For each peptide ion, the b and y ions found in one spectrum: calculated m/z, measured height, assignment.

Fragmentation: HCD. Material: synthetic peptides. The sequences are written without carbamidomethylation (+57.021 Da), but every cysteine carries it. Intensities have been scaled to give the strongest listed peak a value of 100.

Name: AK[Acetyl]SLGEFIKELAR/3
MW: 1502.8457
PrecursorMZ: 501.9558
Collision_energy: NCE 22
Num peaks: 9
242.150 18 b2
329.182 3 b3
438.769 2 y7(2+)
488.283 2 y4
531.801 6 y9(2+)
588.343 10 y10(2+)
616.378 1 y5
631.859 100 y11(2+)
716.912 3 y12(2+)

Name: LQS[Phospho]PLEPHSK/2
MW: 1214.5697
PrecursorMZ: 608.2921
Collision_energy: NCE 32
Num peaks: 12
147.113 10 y1
234.145 19 y2
242.150 41 b2
371.204 15 y3
404.222 19 y7(2+)
409.148 18 b3
468.257 100 y4
597.299 21 y5
710.383 11 y6
807.436 78 y7
974.434 12 y8
982.439 3 b8

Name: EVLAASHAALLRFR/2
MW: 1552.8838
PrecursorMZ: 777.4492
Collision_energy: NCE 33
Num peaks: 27
175.119 100 y1
229.118 84 b2
322.187 20 y2
342.202 41 b3
413.239 24 b4
484.277 9 b5
492.299 37 y8(2+)
535.815 40 y9(2+)
571.333 45 y10(2+)
591.373 9 y4
606.852 55 y11(2+)
663.394 67 y12(2+)
708.367 14 b7
712.928 58 y13(2+)
775.494 34 y6
779.405 22 b8
846.531 41 y7
850.442 16 b9
963.526 9 b10
983.590 25 y8
1070.622 41 y9
1076.610 6 b11
1141.659 25 y10
1212.696 20 y11
1232.711 19 b12
1325.780 7 y12
1379.779 22 b13

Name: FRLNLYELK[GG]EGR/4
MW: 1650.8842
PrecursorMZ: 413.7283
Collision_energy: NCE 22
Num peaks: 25
175.119 4 y1
232.140 29 y2
266.156 12 b4(2+)
302.164 24 y4(2+)
304.177 8 b2
322.698 12 b5(2+)
336.842 12 y7(3+)
358.706 47 y5(2+)
361.183 62 y3
374.536 6 y8(3+)
404.229 7 b6(2+)
417.261 7 b3
423.227 39 y6(2+)
468.751 5 b7(2+)
502.279 7 y11(3+)
504.759 80 y7(2+)
531.304 90 b4
561.301 11 y8(2+)
603.321 29 y4
618.323 3 y9(2+)
644.388 100 b5
716.405 33 y5
807.451 11 b6
845.448 10 y6
936.494 8 b7

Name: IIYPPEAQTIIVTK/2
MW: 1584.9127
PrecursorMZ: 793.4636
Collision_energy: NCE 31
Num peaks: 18
147.113 4 y1
227.175 22 b2
248.160 9 y2
347.229 5 y3
390.239 2 b3
460.313 3 y4
550.322 18 y10(2+)
573.397 1 y5
598.848 100 y11(2+)
674.445 2 y6
680.380 3 y12(2+)
802.503 2 y7
873.540 5 y8
1002.583 3 y9
1013.530 2 b9
1099.636 28 y10
1196.688 26 y11
1359.752 4 y12

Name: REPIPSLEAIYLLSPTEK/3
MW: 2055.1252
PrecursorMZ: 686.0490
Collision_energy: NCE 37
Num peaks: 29
147.113 8 y1
276.155 19 y2
286.151 7 b2
297.174 3 b5(2+)
340.690 3 b6(2+)
377.203 14 y3
383.204 1 b3
397.232 7 b7(2+)
461.753 36 b8(2+)
474.256 100 y4
496.288 61 b4
497.272 38 b9(2+)
553.814 4 b10(2+)
561.288 73 y5
593.341 1 b5
635.346 2 b11(2+)
674.372 46 y6
680.373 37 b6
787.456 31 y7
793.457 32 b7
922.499 45 b8
950.519 35 y8
993.536 70 b9
1063.603 6 y9
1106.620 27 b10
1134.641 3 y10
1263.683 1 y11
1269.684 9 b11
1382.768 2 b12